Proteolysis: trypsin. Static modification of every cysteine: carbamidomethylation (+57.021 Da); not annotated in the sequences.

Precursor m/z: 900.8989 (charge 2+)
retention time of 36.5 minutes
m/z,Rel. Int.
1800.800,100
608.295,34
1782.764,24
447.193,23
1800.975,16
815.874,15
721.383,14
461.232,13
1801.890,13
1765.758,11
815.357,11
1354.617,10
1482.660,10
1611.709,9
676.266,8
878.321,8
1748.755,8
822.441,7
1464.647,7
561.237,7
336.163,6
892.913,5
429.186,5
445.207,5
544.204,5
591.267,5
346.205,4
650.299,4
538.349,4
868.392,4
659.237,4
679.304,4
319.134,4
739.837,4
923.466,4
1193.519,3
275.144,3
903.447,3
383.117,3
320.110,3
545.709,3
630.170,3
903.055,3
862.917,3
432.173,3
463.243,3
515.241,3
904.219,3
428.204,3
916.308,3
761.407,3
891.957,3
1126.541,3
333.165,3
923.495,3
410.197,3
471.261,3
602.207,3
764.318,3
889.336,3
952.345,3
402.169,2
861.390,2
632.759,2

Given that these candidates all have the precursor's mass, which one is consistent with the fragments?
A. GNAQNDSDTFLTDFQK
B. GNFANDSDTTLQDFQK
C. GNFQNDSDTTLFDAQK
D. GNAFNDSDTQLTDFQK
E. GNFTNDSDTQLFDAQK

C, peptide GNFQNDSDTTLFDAQK. Matching b and y ions: 0 for A, 2 for B, 14 for C, 0 for D and 7 for E.

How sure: very high
Annotation: 346.205 is y3+ +AQK, 461.232 is y4+ +D, 608.295 is y5+ +F, 721.383 is y6+ +L, 822.441 is y7+ +T, 923.495 is y8+ +T, 1354.617 is y12+, 1482.660 is y13+ +Q, 815.357 is y14++ +F, 319.134 is b3+ +GNF, 447.193 is b4+ +Q, 561.237 is b5+ +N, 676.266 is b6+ +D, 878.321 is b8+ +SD, 1193.519 is b11+ +TTL, 591.267 is y5-NH3+, 1464.647 is y13-H2O+, 1611.709 is y14-H2O+, 429.186 is b4-H2O+, 544.204 is b5-NH3+, 659.237 is b6-NH3+, 1800.800 is parent+